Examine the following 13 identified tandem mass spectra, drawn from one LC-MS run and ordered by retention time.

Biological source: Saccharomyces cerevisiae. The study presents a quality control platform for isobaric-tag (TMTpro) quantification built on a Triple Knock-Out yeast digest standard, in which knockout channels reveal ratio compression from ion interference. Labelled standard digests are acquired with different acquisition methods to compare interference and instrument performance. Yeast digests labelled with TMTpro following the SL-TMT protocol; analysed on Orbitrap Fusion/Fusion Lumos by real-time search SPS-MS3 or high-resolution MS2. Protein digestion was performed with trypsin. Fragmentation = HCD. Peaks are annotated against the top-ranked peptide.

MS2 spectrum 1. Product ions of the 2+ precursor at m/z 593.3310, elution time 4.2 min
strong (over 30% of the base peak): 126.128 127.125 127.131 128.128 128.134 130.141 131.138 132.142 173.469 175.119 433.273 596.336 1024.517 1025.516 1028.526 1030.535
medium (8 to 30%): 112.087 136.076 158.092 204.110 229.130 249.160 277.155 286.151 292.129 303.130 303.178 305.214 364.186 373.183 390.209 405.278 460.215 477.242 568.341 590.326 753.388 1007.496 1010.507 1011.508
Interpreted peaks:
175.119,y1
303.178,y3
390.209,y4
477.242,y5
590.326,y6
753.388,y7
433.273,b1
596.336,b2
158.092,y1-NH3
229.130,y2-NH3
286.151,y3-NH3
373.183,y4-NH3
460.215,y5-NH3
405.278,a1
568.341,a2
303.130,int. SSGA
364.186,int. YIS
112.087,immonium R-NH3
136.076,immonium Y
305.214,cleaved tag
Shortlist:
1) (+304.21)-QYISSGAR | 99%
Order not shown by the fragments: G6-A7

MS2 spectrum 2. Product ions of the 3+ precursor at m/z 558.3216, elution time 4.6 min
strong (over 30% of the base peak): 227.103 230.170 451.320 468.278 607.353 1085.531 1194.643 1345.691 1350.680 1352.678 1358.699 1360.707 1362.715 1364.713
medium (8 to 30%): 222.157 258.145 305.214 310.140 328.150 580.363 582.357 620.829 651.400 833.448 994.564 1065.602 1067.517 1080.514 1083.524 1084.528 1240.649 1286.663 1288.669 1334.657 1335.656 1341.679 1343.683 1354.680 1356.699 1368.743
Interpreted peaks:
451.320,y1
580.363,y2
651.400,y3
468.278,b1
607.353,b2-NH3
833.448,b4-NH3
305.214,cleaved tag
Shortlist:
1) (+304.21)-YRPETAAEK(+304.21) | 99%
Order not shown by the fragments: R2-A6

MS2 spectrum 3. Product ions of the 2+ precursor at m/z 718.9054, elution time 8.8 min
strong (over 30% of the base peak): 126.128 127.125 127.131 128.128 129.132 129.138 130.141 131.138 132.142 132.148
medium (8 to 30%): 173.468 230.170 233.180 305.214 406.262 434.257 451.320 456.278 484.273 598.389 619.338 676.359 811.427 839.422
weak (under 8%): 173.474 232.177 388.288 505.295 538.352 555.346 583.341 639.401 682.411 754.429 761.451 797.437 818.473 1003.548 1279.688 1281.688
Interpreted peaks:
451.320,y1
598.389,y2
761.451,y3
818.473,y4
1003.548,y6
434.257,b1
505.295,b2
619.338,b3
676.359,b4
839.422,b5
406.262,a1
811.427,a5
305.214,cleaved tag
Shortlist:
1) (+304.21)-EANGYFK(+304.21) | 90%
Order not shown by the fragments: none

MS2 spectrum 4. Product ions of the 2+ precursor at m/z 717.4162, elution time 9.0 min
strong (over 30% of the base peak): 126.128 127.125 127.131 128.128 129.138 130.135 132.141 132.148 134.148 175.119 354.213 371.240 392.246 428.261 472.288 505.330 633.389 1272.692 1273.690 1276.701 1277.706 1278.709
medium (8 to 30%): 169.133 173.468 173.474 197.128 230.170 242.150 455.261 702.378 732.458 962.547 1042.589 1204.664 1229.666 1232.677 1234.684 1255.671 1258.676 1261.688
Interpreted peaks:
175.119,y1
371.240,y3
472.288,y4
702.378,y6
1042.589,y9
392.246,b1
505.330,b2
633.389,b3
732.458,b4
962.547,b6
354.213,y3-NH3
455.261,y4-NH3
Shortlist:
1) (+304.21)-SIQVTETPVR | 99%
Order not shown by the fragments: T5-E6, P8-V9

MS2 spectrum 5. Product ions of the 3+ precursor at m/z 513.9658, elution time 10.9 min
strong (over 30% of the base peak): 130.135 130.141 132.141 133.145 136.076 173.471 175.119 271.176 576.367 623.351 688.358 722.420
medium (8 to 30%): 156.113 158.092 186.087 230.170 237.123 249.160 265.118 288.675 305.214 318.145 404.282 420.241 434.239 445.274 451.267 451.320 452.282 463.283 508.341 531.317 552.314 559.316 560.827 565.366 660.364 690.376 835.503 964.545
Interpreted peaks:
175.119,y1
451.267,y3
552.314,y4
623.351,y5
722.420,y6
835.503,y7
964.545,y8
560.827,y9²⁺
420.241,b1
288.675,b2²⁺
158.092,y1-NH3
271.176,y2-NH3
434.239,y3-NH3
559.316,b2-NH3
688.358,b3-NH3
237.123,int. TY-CO
265.118,int. TY
136.076,immonium Y
305.214,cleaved tag
Shortlist:
1) (+304.21)-DREIVATYLR | 99%
Order not shown by the fragments: Y8-L9

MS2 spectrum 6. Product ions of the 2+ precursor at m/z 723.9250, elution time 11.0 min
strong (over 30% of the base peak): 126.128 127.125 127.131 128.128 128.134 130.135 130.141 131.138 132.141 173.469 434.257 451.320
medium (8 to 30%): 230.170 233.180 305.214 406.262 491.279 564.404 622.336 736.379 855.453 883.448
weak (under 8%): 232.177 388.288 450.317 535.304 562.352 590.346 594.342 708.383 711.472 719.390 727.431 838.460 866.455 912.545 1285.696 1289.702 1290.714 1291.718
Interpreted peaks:
451.320,y1
564.404,y2
711.472,y3
912.545,y5
434.257,b1
535.304,b2
622.336,b3
736.379,b4
883.448,b5
406.262,a1
594.342,a3
708.383,a4
855.453,a5
305.214,cleaved tag
Shortlist:
1) (+304.21)-ETSNFIK(+304.21) | 90%
Order not shown by the fragments: none

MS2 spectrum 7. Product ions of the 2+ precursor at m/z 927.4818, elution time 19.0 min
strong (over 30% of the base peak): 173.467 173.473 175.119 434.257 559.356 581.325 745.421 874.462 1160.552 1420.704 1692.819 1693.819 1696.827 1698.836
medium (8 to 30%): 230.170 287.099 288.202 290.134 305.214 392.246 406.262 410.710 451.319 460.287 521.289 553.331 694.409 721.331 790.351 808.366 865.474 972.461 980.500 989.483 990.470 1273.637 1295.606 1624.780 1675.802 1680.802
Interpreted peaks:
175.119,y1
288.202,y2
460.287,y4
559.356,y5
745.421,y7
874.462,y8
989.483,y9
1160.552,y11
1273.637,y12
1420.704,y13
434.257,b1
581.325,b2
694.409,b3
865.474,b5
980.500,b6
1295.606,b9
972.461,y9-NH3
406.262,a1
553.331,a2
287.099,int. GND
305.214,cleaved tag
Shortlist:
1) (+304.21)-EFIGNDEGEVTAIR | 99%
Order not shown by the fragments: G4-N5, G8-E9, T11-A12

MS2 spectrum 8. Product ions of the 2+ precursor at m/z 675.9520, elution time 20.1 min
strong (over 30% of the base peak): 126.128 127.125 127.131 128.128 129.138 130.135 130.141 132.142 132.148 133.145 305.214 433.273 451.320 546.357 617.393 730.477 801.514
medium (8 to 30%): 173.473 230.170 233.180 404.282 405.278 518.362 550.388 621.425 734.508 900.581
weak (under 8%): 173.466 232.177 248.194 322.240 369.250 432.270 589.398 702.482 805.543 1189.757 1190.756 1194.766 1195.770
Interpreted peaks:
451.320,y1
550.388,y2
621.425,y3
734.508,y4
805.543,y5
433.273,b1
546.357,b2
617.393,b3
730.477,b4
801.514,b5
900.581,b6
405.278,a1
518.362,a2
589.398,a3
702.482,a4
369.250,int. LALA
305.214,cleaved tag
Shortlist:
1) (+304.21)-QLALAVK(+304.21) | 99%
Order not shown by the fragments: none

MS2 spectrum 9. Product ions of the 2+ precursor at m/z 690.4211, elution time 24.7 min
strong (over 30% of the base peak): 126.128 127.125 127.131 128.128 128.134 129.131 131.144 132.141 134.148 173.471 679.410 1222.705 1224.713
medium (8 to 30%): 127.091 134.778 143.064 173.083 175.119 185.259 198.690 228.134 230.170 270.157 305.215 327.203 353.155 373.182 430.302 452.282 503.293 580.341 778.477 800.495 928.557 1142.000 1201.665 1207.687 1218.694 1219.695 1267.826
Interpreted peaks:
175.119,y1
503.293,y4
800.495,y7
928.557,y8
452.282,b1
580.341,b2
679.410,b3
778.477,b4
373.182,y3-NH3
305.215,cleaved tag
Shortlist:
1) (+304.21)-FQVVVLNTR | 99%
Order not shown by the fragments: L6-T8

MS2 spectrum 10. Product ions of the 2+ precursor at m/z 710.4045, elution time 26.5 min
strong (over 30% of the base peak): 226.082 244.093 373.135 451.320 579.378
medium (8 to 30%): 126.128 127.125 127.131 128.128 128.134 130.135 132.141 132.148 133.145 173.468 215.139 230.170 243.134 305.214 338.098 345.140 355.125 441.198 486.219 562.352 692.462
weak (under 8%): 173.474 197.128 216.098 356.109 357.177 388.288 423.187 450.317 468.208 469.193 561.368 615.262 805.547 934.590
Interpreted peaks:
451.320,y1
579.378,y2
692.462,y3
805.547,y4
934.590,y5
244.093,b2
373.135,b3
486.219,b4
615.262,b5
561.368,y2-H2O
562.352,y2-NH3
226.082,b2-H2O
355.125,b3-H2O
356.109,b3-NH3
468.208,b4-H2O
469.193,b4-NH3
216.098,a2
345.140,a3
215.139,int. EI-CO
243.134,int. EI
357.177,int. NEI
305.214,cleaved tag
Shortlist:
1) (+42.01)-SNEIELLQK(+304.21) | 99%
Order not shown by the fragments: S1-N2

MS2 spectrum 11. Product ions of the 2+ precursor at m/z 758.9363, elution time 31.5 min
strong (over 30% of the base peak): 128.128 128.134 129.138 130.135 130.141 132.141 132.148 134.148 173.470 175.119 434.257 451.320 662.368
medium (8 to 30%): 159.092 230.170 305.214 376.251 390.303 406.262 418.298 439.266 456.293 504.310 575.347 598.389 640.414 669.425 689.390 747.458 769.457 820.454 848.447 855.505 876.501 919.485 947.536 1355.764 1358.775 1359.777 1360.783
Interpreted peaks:
451.320,y1
598.389,y2
669.425,y3
855.505,y4
434.257,b1
662.368,b3
848.447,b4
919.485,b5
406.262,a1
820.454,a4
159.092,immonium W
305.214,cleaved tag
Shortlist:
1) (+304.21)-ELDWAFK(+304.21) | 99%
Order not shown by the fragments: L2-D3

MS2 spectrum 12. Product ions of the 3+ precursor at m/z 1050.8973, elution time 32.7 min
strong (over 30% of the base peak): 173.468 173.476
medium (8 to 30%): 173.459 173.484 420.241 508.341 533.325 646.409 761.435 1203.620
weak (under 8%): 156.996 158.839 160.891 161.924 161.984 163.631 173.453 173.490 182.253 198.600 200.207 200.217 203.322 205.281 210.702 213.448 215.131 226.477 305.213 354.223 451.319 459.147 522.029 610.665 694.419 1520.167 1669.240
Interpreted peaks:
451.319,y1
508.341,y2
694.419,y3
420.241,b1
533.325,b2
646.409,b3
761.435,b4
305.213,cleaved tag
Shortlist:
1) (+304.21)-DLIDK(+304.21)PDDAATAETTSFGWGK(+304.21) | 90%
Order not shown by the fragments: K5-G18

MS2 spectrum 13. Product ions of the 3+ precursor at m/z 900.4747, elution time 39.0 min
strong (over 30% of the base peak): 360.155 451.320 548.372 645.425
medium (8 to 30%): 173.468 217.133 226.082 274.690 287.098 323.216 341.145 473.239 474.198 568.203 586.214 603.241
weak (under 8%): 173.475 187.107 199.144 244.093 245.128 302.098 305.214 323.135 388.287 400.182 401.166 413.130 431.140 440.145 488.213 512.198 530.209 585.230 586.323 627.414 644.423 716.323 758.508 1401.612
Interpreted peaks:
451.320,y1
548.372,y2
274.690,y2²⁺
645.425,y3
323.216,y3²⁺
758.508,y4
244.093,b2
341.145,b3
488.213,b4
603.241,b5
716.323,b6
627.414,y3-H2O
226.082,b2-H2O
323.135,b3-H2O
585.230,b5-H2O
586.214,b5-NH3
199.144,int. VV
217.133,int. PF-CO
245.128,int. PF
287.098,int. GND
302.098,int. DAD
360.155,int. PFD
400.182,int. LGND
401.166,int. DADV
431.140,int. EDAD
473.239,int. PFDL
474.198,int. NPFD
586.323,int. PFDLL
305.214,cleaved tag
Shortlist:
1) (+42.01)-SNPFDLLGNDVEDADVVVLPPK(+304.21) | 90%
Order not shown by the fragments: S1-N2, L7-V18